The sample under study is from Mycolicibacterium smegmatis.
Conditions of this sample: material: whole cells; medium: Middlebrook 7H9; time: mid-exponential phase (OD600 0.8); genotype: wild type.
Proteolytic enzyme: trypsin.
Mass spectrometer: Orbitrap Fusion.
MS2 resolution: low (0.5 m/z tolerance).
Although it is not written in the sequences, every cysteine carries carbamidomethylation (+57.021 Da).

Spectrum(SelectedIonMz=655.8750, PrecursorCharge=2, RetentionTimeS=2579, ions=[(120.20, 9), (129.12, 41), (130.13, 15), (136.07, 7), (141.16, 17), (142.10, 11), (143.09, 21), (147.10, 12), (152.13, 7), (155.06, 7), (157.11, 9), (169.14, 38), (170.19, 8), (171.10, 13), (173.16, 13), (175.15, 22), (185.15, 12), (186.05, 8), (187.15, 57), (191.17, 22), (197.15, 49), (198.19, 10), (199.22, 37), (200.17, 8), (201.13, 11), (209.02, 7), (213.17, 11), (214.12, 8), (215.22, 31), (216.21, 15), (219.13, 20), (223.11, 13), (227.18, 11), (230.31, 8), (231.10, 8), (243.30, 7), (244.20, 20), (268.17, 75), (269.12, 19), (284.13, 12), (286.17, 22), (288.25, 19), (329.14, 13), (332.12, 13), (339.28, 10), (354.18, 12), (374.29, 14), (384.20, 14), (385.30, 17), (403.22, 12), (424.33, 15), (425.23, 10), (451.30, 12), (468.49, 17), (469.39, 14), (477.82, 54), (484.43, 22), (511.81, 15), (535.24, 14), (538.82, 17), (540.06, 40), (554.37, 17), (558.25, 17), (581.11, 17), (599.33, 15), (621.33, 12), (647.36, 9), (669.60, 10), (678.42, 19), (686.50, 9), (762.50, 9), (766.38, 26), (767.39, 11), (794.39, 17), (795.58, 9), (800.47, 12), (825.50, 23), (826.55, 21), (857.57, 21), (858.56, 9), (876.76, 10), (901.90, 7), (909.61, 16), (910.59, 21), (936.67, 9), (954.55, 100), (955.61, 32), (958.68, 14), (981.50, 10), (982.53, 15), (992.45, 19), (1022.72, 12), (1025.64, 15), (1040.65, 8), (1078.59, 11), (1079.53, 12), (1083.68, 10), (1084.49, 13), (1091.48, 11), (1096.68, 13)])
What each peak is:
ion	m/z
y1-H2O	129.12
y1	147.10
a2	187.15
b2-H2O	197.15
b2	215.22
y2-NH3	243.30
b3-H2O	268.17
b3	286.17
b4-H2O	339.28
y4	374.29
y11(2+)	477.82
y6	558.25
y8	686.50
y9	800.47
y10	857.57
y10+i	858.56
y11	954.55
y11+i	955.61
y12	1025.64
y13	1096.68
Assignment: LTAAPGNGAALGGLK (99%)
Calculated monoisotopic mass: 1309.7354 Da
Precursor mass error: +0.0 ppm
Explained intensity: 34%
Cleavages seen: 9 of 14
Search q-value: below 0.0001
Protein: Phosphoglucomutase, alpha-D-glucose phosphate-specific (pgm, A0QUA6)
Position in protein: 482-496
Protein's organism: Mycolicibacterium smegmatis